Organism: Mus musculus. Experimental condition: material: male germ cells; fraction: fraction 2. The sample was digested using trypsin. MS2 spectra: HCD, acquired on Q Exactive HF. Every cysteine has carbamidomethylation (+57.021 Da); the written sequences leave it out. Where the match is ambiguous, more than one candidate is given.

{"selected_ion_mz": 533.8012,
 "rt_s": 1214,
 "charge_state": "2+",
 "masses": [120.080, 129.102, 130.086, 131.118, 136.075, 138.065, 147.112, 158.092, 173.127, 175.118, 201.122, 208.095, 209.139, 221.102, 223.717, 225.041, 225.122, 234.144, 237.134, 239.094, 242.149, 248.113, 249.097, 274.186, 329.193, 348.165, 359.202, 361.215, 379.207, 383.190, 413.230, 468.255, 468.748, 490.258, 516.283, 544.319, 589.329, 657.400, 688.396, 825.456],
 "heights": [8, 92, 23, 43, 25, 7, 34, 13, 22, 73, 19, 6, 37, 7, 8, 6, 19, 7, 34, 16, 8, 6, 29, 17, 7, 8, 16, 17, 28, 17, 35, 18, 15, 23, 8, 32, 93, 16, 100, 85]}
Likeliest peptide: IQHVVESVR
Confidence: 99%
Could also be: n/a
Precursor error: -4.9 ppm
Matched intensity: 57%
Cleavages seen: 7 of 8
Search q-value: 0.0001
From protein: Golgb1 protein (Golgb1, B2RWW2)
Measured neutral mass: 1065.588 Da
Order not fixed by the main ion series: I1-Q2
Assigned peaks: 158.092 is y1-NH3 | 175.118 is y1 | 209.139 is internal-HV-CO | 225.122 is b2-NH3 | 237.134 is internal-HV | 242.149 is b2 | 274.186 is y2 | 361.215 is y3 | 379.207 is b3 | 413.230 is y7++ | 468.255 is y8-H2O++ | 468.748 is y8-NH3++ | 490.258 is y4 | 589.329 is y5 | 688.396 is y6 | 825.456 is y7